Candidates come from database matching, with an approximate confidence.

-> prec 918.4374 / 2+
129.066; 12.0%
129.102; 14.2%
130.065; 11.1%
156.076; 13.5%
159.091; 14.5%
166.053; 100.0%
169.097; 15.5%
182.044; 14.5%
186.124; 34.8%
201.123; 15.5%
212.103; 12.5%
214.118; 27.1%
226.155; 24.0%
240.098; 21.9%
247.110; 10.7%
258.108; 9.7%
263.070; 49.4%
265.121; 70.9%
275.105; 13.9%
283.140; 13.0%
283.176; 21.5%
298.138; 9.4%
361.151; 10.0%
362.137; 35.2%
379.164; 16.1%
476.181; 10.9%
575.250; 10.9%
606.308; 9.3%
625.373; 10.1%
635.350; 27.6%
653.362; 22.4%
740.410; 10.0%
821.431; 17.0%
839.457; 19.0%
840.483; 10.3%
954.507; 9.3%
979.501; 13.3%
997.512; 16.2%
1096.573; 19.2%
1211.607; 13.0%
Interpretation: EQGPKIWSSVDMVNVM[Oxidation]
Confidence: 90%
Modifications: oxidation on M16
Elemental formula: C79H126N20O26S2
Theoretical neutral mass: 1834.8594 Da
Error: +0.5 ppm
Measured neutral mass: 1834.860 Da
Peak identities: 166.053 [y1], 265.121 [y2], 362.137 [y3-NH3], 186.124 [int(VN-CO)], 635.350 [b6-H2O], 214.118 [int(VN)], 226.155 [int(PK)], 653.362 [b6], 240.098 [b2-H2O], 283.176 [int(GPK)], 821.431 [b7-H2O], 379.164 [y3], 201.123 [y2-CH4SO], 159.091 [immonium W], 283.140 [int(QGP)], 247.110 [y2-H2O], 361.151 [y3-H2O], 258.108 [b2]

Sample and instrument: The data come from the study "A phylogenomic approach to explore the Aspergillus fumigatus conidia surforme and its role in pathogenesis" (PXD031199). Conditions of this sample: material: conidial surface peptides (trypsin shaving); medium: potato dextrose agar. Proteolysis was carried out with trypsin. The data come from Q Exactive HF.